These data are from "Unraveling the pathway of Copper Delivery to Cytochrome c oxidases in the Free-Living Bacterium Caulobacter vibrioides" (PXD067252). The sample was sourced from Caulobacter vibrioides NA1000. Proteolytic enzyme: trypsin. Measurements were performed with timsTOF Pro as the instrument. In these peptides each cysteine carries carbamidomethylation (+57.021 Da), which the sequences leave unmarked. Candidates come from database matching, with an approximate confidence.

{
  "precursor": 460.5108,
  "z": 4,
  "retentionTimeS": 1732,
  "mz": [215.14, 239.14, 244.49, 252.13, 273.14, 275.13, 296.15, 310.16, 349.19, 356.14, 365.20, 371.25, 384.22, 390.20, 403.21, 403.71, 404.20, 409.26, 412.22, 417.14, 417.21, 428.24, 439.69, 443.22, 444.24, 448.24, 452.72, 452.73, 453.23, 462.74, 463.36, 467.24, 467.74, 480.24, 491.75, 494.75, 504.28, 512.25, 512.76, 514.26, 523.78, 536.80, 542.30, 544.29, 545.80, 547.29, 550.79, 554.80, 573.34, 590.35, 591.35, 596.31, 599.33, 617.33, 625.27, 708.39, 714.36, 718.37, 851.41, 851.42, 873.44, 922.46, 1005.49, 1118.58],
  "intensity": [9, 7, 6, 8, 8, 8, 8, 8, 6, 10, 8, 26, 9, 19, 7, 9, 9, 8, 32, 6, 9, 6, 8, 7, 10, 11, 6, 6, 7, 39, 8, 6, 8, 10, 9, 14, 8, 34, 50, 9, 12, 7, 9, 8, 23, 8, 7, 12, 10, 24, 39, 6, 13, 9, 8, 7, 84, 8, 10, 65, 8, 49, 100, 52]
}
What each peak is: y5 (590.35); y14+++ (542.30); b2 +TI (215.14); b3 +R (371.25); b5 +PM (599.33); b6 +D (714.36); b7 +H (851.42); b8 +A (922.46); b9++ +T (512.25); b7-H2O++ (417.21); b8-H2O++ (452.72); b9-H2O (1005.49); b10-H2O (1118.58); int. ESVK (444.24)
Potential peptides:
* TIRPMDHATILESVKK, 0.99
Modified residues: none; Formula: C80H139N23O24S; Monoisotopic mass: 1838.0084 Da; Mass error: +3.1 ppm; Explained intensity: 47%; Bonds covered: 8 of 15; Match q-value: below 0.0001; Taxon: Caulobacter vibrioides; Precursor neutral mass: 1838.014 Da